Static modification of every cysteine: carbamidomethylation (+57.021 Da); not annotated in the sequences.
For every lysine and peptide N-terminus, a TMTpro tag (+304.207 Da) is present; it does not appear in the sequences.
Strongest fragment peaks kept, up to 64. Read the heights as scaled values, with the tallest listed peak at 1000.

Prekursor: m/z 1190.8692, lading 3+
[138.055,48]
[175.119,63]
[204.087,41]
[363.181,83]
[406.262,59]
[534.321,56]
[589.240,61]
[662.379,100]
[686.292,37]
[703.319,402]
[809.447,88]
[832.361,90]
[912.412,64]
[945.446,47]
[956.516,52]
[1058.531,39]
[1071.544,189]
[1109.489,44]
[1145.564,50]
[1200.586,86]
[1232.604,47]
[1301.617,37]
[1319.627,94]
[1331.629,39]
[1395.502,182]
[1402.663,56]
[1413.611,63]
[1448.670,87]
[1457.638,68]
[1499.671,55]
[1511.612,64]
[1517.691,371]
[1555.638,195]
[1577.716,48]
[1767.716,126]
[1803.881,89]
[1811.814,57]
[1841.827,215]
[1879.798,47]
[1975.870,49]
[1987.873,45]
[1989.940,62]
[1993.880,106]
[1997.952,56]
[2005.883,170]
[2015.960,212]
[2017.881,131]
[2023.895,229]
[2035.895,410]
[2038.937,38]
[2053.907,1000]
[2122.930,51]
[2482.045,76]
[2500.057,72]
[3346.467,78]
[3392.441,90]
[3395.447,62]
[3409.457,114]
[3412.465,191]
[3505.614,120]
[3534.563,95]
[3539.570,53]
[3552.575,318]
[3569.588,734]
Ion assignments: y1 at 175.119 | y3 at 363.181 | y6 at 703.319 | y7 at 832.361 | y8 at 945.446 | y9 at 1058.531 | y10 at 1145.564 | y11 at 1232.604 | y12 at 1319.627 | y13 at 1448.670 | y14 at 1577.716 | y16 at 1803.881 | y18 at 2053.907 | y22 at 2500.057 | b1 at 406.262 | b2 at 534.321 | b3 at 662.379 | b4 at 809.447 | b5 at 956.516 | b6 at 1071.544 | b7 at 1200.586 | b8 at 1331.629 | b9 at 1402.663 | b10 at 1517.691 | b12 at 1767.716 | b14 at 1993.880 | b15 at 2122.930 | y5-NH3 at 589.240 | y6-NH3 at 686.292 | y12-H2O at 1301.617 | y18-H2O at 2035.895 | y22-H2O at 2482.045 | b10-H2O at 1499.671 | b14-H2O at 1975.870
Peptide call: TQQFFDEMADPDLLEESSSLLEPNEMGR with a calcium ion in place of two protons (+37.947 Da) (unlocalised)
P(correct): 90%
Alternatives: none
Organism: Rattus norvegicus

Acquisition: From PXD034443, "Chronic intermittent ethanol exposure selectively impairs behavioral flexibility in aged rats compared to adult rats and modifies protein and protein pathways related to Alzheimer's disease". Sample organism: Rattus norvegicus. Experimental condition: material: hippocampus; time: aged (70 weeks old at start); tmt mix: ethanol gavage and water gavage rats; fraction: 12. Digestion was done with trypsin. Note that the instrument was Q Exactive HF.